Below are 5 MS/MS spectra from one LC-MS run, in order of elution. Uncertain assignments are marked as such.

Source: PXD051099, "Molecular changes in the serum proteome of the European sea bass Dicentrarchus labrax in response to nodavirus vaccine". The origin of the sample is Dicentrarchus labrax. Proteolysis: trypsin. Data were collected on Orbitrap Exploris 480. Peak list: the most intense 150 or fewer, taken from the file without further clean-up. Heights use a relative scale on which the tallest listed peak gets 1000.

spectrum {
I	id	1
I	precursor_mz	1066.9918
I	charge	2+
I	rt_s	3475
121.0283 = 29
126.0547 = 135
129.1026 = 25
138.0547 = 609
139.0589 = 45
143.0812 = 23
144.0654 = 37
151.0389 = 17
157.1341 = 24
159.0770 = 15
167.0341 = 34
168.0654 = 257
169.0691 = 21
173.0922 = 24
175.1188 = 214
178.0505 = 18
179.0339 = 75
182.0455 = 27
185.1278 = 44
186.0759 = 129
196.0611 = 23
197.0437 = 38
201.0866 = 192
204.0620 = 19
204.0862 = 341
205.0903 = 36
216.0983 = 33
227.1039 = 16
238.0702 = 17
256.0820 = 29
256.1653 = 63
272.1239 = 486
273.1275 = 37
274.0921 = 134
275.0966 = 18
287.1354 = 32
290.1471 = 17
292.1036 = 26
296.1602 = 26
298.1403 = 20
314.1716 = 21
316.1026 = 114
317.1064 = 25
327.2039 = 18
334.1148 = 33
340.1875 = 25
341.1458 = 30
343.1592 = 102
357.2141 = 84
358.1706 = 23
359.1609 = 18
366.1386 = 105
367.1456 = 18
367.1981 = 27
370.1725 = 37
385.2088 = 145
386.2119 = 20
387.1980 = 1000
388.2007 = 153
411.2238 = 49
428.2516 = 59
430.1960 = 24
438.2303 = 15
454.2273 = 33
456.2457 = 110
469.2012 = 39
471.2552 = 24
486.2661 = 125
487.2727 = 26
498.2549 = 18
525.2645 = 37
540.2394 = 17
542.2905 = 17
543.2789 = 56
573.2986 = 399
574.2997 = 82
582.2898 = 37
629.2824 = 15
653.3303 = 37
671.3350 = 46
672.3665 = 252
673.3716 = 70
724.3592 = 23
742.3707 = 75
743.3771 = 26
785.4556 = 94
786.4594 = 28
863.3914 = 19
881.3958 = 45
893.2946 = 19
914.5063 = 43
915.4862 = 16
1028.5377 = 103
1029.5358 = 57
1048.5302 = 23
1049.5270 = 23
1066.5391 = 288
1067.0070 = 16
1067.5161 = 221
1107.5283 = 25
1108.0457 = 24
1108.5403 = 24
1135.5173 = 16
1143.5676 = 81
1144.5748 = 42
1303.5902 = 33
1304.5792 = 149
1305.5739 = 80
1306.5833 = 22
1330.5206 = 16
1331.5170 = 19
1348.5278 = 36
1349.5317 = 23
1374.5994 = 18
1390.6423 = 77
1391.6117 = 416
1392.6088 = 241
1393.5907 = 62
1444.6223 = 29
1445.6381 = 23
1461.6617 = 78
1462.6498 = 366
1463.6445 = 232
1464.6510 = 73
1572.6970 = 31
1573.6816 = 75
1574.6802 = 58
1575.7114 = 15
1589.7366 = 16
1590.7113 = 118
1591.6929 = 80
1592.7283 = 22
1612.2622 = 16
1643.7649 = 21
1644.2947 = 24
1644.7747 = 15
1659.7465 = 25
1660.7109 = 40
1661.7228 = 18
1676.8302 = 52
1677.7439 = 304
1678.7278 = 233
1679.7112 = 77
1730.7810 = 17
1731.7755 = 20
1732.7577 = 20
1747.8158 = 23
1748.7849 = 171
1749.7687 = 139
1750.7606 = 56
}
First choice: none found

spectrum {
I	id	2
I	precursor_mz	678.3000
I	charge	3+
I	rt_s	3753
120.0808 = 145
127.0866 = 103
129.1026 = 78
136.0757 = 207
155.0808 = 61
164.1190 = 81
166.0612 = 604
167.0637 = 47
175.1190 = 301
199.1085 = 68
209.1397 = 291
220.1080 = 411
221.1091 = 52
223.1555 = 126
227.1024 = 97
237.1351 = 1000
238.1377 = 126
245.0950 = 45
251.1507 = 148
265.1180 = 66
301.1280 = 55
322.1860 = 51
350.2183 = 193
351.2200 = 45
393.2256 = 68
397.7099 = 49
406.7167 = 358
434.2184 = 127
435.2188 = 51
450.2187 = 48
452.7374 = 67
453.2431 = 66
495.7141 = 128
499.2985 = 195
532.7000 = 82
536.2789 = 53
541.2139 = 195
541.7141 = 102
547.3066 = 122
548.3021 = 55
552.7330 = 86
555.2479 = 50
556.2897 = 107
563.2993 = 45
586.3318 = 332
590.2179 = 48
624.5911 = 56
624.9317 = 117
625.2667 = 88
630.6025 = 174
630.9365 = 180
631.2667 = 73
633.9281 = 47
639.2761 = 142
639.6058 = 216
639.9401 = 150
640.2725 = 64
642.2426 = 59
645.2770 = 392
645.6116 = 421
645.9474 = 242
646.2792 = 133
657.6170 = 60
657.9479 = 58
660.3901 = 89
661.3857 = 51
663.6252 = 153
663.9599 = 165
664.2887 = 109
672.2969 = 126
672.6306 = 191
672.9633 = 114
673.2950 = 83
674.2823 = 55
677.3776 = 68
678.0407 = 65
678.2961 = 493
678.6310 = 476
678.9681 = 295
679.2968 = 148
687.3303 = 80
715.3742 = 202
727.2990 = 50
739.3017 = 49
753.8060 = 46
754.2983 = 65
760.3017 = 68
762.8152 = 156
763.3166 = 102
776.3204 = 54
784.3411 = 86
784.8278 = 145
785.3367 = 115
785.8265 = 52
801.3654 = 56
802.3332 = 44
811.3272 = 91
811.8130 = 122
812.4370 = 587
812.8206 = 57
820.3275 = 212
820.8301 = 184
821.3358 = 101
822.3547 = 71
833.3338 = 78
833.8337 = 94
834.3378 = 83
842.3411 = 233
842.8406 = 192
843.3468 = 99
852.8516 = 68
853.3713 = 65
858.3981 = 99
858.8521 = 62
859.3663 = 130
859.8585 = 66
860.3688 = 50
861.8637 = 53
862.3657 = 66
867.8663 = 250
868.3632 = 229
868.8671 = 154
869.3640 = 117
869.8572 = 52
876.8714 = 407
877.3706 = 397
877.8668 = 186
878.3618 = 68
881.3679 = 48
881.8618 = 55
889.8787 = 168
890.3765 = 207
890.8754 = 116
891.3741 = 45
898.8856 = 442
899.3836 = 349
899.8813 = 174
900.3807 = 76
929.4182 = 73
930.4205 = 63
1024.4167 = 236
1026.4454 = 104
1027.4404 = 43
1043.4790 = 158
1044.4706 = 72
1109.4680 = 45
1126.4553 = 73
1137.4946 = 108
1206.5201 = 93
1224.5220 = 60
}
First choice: VHLDAITSDNAGNMYAFR plus a calcium ion in place of two protons (+37.947 Da), site not determined
Est. probability: 0.90
Peak assignments:
120.0808,F immonium
136.0757,Y immonium
175.1190,y1
209.1397,a2
237.1351,b2
238.1377,b2 M+1
322.1860,y2
350.2183,b3
351.2200,b3 M+1
393.2256,y3
495.7141,b9++
536.2789,b5
552.7330,b10++
556.2897,y4
590.2179,y10-NH3++
642.2426,y11++
645.2770,y17+++
645.6116,y17+++ M+1
645.9474,y17+++ M+2
646.2792,y17+++ M+3
672.2969,p-H2O+++
672.6306,p-NH3+++
672.9633,p-NH3+++ M+1
673.2950,p-NH3+++ M+2
678.2961,p+++
678.6310,p+++ M+1
678.9681,p+++ M+2
679.2968,p+++ M+3
687.3303,y5
739.3017,b14++
776.3204,y14-NH3++
784.3411,y6-NH3
784.8278,y14++
785.3367,y14++ M+1
801.3654,y6
833.3338,y15-H2O++
833.8337,y15-NH3++
834.3378,y15-NH3++ M+1
842.3411,y15++
842.8406,y15++ M+1
843.3468,y15++ M+2
858.3981,y7
889.8787,y16-H2O++
890.3765,y16-NH3++
890.8754,y16-NH3++ M+1
891.3741,y16-NH3++ M+2
898.8856,y16++
899.3836,y16++ M+1
899.8813,y16++ M+2
900.3807,y16++ M+3
929.4182,y8
930.4205,y8 M+1
1026.4454,y9-NH3
1027.4404,y9-NH3 M+1
1043.4790,y9

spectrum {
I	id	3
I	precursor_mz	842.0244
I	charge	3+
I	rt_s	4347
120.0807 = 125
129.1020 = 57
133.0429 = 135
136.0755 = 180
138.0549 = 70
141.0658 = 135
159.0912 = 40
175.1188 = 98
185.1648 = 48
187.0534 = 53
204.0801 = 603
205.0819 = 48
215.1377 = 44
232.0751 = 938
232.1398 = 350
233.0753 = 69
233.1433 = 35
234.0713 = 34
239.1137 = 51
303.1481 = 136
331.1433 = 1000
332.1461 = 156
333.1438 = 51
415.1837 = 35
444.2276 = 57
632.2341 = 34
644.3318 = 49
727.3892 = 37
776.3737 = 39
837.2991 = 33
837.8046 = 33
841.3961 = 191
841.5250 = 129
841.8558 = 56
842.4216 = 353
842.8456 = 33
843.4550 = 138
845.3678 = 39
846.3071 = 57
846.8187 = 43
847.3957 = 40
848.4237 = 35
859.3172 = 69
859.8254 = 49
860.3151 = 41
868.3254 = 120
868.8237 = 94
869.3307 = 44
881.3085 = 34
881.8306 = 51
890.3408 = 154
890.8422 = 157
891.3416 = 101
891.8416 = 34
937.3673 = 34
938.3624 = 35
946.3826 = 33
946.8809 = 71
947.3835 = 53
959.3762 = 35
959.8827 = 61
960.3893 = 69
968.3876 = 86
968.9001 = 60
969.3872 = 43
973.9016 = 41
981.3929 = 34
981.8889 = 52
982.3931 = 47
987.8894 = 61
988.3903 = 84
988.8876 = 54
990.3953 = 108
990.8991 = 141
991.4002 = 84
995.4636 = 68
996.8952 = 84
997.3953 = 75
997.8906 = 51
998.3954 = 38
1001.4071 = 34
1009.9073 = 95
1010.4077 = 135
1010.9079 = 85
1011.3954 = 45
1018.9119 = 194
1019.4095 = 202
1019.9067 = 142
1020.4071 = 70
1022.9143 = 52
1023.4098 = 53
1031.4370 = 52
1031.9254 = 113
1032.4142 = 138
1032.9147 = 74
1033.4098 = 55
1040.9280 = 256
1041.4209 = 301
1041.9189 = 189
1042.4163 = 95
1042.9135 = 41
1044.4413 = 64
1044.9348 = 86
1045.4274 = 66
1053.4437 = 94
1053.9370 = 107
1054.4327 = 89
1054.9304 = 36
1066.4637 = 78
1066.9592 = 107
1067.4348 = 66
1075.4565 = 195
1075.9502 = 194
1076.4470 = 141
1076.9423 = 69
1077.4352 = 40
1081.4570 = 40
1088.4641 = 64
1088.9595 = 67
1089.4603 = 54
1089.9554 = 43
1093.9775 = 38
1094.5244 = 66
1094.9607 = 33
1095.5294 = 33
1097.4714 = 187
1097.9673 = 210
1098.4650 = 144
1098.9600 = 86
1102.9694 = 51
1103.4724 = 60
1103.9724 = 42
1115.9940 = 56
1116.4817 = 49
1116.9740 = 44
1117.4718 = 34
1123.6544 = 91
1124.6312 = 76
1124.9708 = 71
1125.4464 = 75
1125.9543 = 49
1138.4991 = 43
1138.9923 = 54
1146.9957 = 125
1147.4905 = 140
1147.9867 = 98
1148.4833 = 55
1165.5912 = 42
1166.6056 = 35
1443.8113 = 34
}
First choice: C(+57.02)AVITSIPASATTEFQC(+57.02)NGMDGR with a calcium ion in place of two protons (+37.947 Da) (unlocalised)
Est. probability: 0.90
Peak assignments:
120.0807,F immonium
133.0429,a1
175.1188,y1
204.0801,a2
205.0819,a2 M+1
215.1377,IT internal
232.0751,b2
232.1398,y2
233.1433,y2 M+1
303.1481,a3
331.1433,b3
332.1461,b3 M+1
444.2276,b4
727.3892,b7-H2O
881.8306,y16-NH3++
890.3408,y16++
890.8422,y16++ M+1
891.3416,y16++ M+2
891.8416,y16++ M+3
937.3673,y8
938.3624,y8 M+1
946.8809,y17++
947.3835,y17++ M+1
981.3929,y18-H2O++
981.8889,y18-NH3++
982.3931,y18-NH3++ M+1
990.3953,y18++
990.8991,y18++ M+1
991.4002,y18++ M+2
1031.9254,y19-H2O++
1032.4142,y19-NH3++
1032.9147,y19-NH3++ M+1
1033.4098,y19-NH3++ M+2
1040.9280,y19++
1041.4209,y19++ M+1
1041.9189,y19++ M+2
1042.4163,y19++ M+3
1088.4641,y20-H2O++
1088.9595,y20-H2O++ M+1
1089.4603,y20-H2O++ M+2
1089.9554,y20-H2O++ M+3
1097.4714,y20++
1097.9673,y20++ M+1
1098.4650,y20++ M+2
1098.9600,y20++ M+3
1138.4991,y21-NH3++
1138.9923,y21-NH3++ M+1
1146.9957,y21++
1147.4905,y21++ M+1
1147.9867,y21++ M+2
1148.4833,y21++ M+3

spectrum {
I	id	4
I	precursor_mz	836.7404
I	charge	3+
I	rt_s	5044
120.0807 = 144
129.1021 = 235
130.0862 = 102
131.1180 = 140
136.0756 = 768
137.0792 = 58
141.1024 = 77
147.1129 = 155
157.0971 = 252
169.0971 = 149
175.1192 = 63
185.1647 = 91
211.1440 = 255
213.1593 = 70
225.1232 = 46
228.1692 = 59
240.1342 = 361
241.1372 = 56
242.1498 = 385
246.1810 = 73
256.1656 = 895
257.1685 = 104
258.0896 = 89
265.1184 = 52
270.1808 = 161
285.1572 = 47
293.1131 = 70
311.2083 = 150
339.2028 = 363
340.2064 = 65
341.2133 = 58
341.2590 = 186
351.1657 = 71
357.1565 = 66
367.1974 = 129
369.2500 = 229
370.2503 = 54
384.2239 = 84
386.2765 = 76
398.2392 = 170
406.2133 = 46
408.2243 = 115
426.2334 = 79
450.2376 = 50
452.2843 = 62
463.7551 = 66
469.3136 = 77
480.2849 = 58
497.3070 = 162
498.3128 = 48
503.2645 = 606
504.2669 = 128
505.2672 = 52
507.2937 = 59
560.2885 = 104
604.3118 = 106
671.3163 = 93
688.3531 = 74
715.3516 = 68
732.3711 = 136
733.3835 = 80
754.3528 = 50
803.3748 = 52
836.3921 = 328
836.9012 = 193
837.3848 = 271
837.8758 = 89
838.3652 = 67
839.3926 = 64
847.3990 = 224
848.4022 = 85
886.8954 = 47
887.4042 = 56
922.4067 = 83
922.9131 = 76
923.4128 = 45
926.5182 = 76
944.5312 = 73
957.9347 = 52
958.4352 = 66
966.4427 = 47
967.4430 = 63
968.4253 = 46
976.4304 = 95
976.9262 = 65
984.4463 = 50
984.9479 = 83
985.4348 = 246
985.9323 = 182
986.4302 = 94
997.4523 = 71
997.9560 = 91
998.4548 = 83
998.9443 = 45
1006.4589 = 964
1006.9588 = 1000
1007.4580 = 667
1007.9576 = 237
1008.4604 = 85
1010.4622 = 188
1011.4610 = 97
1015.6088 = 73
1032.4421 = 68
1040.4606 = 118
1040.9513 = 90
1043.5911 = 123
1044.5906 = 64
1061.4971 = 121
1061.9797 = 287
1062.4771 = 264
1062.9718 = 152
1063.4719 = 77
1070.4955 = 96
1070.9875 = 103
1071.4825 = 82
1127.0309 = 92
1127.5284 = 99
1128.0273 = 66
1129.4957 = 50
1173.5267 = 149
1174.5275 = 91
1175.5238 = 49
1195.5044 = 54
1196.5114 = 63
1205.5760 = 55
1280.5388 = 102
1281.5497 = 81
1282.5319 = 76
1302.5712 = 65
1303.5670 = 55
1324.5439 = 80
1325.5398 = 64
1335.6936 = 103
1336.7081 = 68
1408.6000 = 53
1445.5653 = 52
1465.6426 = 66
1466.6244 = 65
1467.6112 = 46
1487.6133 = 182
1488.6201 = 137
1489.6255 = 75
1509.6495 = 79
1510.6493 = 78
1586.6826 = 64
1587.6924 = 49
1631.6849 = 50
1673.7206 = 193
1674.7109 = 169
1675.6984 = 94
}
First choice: VGVLQPAAVSVYEYYDQTPC(+57.02)VK and a sodium ion in place of a proton (+21.982 Da), position not fixed by the fragments
Est. probability: 0.90
Peak assignments:
129.1021,a2
130.0862,y1-NH3
136.0756,Y immonium
137.0792,Y immonium M+1
141.1024,PA-CO internal
147.1129,y1
157.0971,b2
169.0971,PA internal
185.1647,VL-CO internal
213.1593,VL internal
228.1692,a3
240.1342,PAA internal
241.1372,PAA internal M+1
242.1498,LQ internal
246.1810,y2
256.1656,b3
257.1685,b3 M+1
258.0896,PC(+57.02) internal
270.1808,GVL internal
339.2028,LQP internal
340.2064,LQP internal M+1
357.1565,PC(+57.02)V internal
369.2500,b4
370.2503,b4 M+1
398.2392,GVLQ internal
406.2133,y3
426.2334,PAAVS internal
469.3136,a5
480.2849,b5-NH3
497.3070,b5
498.3128,b5 M+1
503.2645,y4
504.2669,y4 M+1
505.2672,y4 M+2
604.3118,y5
715.3516,y6-NH3
732.3711,y6
847.3990,y7
848.4022,y7 M+1
886.8954,y14++
887.4042,y14++ M+1
922.4067,y15++
922.9131,y15++ M+1
923.4128,y15++ M+2
957.9347,y16++
958.4352,y16++ M+1
997.4523,y17-H2O++
997.9560,y17-H2O++ M+1
998.4548,y17-H2O++ M+2
1006.4589,y17++
1006.9588,y17++ M+1
1007.4580,y17++ M+2
1007.9576,y17++ M+3
1010.4622,y8
1011.4610,y8 M+1
1061.9797,y18-NH3++
1062.4771,y18-NH3++ M+1
1062.9718,y18-NH3++ M+2
1063.4719,y18-NH3++ M+3
1070.4955,y18++
1127.0309,y19++
1127.5284,y19++ M+1
1128.0273,y19++ M+2
1173.5267,y9
1174.5275,y9 M+1
1175.5238,y9 M+2
1324.5439,y10
1325.5398,y10 M+1
1335.6936,b13
1336.7081,b13 M+1
1487.6133,y11
1488.6201,y11 M+1
1489.6255,y11 M+2
1586.6826,y12
1587.6924,y12 M+1
1673.7206,y13
1674.7109,y13 M+1

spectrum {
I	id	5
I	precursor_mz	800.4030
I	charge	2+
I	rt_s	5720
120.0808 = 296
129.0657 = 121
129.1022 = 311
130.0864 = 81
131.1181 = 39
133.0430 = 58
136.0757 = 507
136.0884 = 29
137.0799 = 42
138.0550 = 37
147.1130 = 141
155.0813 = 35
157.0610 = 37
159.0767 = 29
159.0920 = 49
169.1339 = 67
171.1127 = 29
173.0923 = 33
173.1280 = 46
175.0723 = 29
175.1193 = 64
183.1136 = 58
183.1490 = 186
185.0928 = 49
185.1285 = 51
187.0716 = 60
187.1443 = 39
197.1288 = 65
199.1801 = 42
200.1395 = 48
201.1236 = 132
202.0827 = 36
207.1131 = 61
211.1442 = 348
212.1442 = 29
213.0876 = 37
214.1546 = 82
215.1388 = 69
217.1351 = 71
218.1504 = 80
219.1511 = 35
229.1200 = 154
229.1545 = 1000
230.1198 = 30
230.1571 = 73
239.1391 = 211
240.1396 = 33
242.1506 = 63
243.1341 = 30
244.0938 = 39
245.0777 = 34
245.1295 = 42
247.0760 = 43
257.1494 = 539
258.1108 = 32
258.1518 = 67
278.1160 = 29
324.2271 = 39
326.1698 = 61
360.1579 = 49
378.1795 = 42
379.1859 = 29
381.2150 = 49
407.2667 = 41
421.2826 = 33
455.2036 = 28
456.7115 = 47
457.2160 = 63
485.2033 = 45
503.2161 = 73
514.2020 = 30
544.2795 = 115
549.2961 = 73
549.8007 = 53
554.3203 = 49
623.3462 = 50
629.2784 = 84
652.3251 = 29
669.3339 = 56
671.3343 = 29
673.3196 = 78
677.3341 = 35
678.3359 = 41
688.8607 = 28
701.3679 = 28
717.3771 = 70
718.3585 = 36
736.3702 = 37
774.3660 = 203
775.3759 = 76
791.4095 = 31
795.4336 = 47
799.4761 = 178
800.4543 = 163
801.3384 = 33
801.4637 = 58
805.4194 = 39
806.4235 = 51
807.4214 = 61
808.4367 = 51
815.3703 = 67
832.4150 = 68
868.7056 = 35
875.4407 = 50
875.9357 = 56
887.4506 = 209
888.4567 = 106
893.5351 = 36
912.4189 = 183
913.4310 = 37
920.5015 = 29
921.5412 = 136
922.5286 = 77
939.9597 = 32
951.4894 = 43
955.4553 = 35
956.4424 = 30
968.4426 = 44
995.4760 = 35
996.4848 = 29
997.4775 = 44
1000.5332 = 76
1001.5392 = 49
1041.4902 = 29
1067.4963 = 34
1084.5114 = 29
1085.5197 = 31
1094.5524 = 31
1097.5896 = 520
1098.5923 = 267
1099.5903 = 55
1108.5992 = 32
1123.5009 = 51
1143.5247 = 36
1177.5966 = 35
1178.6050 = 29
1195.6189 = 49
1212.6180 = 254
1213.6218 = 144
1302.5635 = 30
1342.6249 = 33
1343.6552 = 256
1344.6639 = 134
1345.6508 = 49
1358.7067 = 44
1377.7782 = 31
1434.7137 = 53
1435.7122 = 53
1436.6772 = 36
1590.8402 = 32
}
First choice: (+42.01)-TLMDPIITEYYAK
Est. probability: 0.70
Other candidates: something else - 0.30
Peak assignments:
129.1022,y1-H2O
130.0864,y1-NH3
136.0757,Y immonium
137.0799,Y immonium M+1
147.1130,y1
183.1490,PI-CO internal
185.0928,DP-CO internal
187.1443,IT-CO internal
197.1288,IT-H2O internal
200.1395,y2-H2O
201.1236,y2-NH3
211.1442,PI internal
213.0876,DP internal
215.1388,IT internal
217.1351,LM-CO internal
218.1504,y2
229.1545,a2
230.1571,a2 M+1
239.1391,b2-H2O
240.1396,b2-H2O M+1
245.1295,LM internal
247.0760,MD internal
257.1494,b2
258.1518,b2 M+1
324.2271,PII internal
326.1698,DPI internal
360.1579,LMD internal
381.2150,y3
485.2033,b4-H2O
503.2161,b4
544.2795,y4
549.2961,y9++
549.8007,y9++ M+1
554.3203,PIITE internal
673.3196,y5
717.3771,PIITEY internal
774.3660,y6
775.3759,y6 M+1
808.4367,b7-H2O
887.4506,y7
888.4567,y7 M+1
1000.5332,y8
1001.5392,y8 M+1
1097.5896,y9
1098.5923,y9 M+1
1099.5903,y9 M+2
1212.6180,y10
1213.6218,y10 M+1
1343.6552,y11
1344.6639,y11 M+1